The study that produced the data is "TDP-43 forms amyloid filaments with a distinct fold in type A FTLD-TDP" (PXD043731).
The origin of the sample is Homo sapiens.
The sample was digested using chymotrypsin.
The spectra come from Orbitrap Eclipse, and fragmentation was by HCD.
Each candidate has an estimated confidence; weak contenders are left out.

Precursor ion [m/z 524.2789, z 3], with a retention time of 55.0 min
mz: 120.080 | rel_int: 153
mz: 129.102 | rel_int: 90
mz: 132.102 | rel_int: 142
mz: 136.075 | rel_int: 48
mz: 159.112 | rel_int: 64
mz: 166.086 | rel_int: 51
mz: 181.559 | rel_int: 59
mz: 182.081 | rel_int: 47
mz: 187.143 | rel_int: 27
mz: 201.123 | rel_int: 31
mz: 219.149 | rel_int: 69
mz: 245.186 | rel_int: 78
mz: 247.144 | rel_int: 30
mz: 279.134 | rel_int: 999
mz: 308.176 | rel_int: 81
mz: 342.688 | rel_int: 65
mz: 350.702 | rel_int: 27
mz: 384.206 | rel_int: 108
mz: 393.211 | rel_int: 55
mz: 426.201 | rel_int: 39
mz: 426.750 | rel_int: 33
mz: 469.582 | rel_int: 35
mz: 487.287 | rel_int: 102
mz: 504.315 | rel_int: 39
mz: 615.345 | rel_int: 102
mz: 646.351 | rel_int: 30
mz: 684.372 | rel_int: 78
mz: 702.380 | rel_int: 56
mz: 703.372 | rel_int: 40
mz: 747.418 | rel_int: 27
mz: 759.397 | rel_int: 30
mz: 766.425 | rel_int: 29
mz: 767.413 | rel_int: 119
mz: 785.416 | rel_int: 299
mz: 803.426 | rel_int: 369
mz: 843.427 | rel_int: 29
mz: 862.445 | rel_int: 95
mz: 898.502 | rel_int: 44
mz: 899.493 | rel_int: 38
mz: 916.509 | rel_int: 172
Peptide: DNEKKIAILHENF
ID confidence: strong
Modified residues: none
Chemical formula: C70H111N19O22
Bonds covered: 3 of 12
Source protein: Cytoplasmic dynein 1 light intermediate chain 2 (DYNC1LI2, O43237)
Precursor neutral mass: 1569.815 Da
Order taken from the database: D1-I6, A7-E11
Explained peaks: 120.080 = immonium F | 166.086 = y1 | 646.351 = b11++ | 703.372 = b12++ | 843.427 = y7